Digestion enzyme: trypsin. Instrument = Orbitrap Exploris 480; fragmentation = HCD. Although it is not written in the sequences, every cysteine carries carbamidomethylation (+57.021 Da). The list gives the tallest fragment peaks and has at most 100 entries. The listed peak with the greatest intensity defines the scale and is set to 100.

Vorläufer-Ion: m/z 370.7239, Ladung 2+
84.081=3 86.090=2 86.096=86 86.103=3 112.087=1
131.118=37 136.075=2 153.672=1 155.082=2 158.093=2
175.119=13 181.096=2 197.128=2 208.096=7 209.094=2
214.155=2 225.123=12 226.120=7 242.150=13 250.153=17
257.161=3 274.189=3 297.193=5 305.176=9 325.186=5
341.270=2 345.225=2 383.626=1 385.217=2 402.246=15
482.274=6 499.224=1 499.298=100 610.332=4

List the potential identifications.
IQPGAVR (confidence 0.99)

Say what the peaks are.
- y5, 499.298
- imm L/I, 86.096
- y5++, 250.153
- y4, 402.246
- b2, 242.150
- y1, 175.119
- b2-NH3, 225.123
- int(QP), 226.120
- y5-NH3, 482.274
- int(PGAV), 325.186
- y6-NH3, 610.332
- y2-NH3, 257.161
- y2, 274.189
- int(PG), 155.082
- y3, 345.225
- a2, 214.155
- y1-NH3, 158.093
- y4-NH3, 385.217
- imm R-NH3, 112.087

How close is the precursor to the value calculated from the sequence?
Calculation gives m/z 370.7243, hence an error of -1.1 ppm.

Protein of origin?
ATP synthase epsilon chain (atpC, Q1LHL1), residues 45 to 51.

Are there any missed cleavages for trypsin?
None were missed.

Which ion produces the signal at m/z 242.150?
The ion b2 gives the peak at m/z 242.150; it corresponds to the first 2 residues (IQ), charge 1+.